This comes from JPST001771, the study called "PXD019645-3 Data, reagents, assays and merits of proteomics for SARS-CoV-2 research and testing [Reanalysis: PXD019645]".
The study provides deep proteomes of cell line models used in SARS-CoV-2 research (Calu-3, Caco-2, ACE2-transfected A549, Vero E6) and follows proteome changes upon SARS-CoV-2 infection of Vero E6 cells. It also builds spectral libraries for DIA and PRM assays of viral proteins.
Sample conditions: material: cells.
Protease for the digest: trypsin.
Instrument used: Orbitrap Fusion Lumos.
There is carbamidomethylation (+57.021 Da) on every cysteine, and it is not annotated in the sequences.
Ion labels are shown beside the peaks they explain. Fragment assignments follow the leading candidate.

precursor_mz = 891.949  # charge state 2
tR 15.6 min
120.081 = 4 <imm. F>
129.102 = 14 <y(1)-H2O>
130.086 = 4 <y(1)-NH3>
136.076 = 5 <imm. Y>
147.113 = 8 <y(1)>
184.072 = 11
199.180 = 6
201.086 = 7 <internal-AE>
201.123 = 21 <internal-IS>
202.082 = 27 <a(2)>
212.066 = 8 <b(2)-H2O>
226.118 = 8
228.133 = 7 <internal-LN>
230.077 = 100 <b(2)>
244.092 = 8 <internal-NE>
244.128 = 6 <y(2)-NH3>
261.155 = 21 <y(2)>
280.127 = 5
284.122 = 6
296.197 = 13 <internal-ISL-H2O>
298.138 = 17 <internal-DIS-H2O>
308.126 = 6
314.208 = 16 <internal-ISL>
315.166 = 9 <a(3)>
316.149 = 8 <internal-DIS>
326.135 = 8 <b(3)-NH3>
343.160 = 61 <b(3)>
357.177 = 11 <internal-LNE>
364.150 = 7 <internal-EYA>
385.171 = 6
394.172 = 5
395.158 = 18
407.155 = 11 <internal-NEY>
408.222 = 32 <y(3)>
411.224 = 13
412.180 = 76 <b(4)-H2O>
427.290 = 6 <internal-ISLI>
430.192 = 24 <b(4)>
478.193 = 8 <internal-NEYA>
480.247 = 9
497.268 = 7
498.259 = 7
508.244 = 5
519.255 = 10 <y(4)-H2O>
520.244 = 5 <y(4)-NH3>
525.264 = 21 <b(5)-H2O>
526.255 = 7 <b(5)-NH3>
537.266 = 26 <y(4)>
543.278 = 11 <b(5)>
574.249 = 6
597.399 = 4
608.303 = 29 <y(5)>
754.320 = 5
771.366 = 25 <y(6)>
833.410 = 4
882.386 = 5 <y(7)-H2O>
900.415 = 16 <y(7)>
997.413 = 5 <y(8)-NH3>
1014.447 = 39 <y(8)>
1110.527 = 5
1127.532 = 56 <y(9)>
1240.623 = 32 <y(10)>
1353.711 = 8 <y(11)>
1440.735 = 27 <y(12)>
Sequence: NDISLILNEYAEFNK [almost certain, 99%]
Elemental formula: C80H123N19O27; Share of listed intensity explained: 86%; Observed mass: 1781.883 Da; Order taken from the database: N1-D2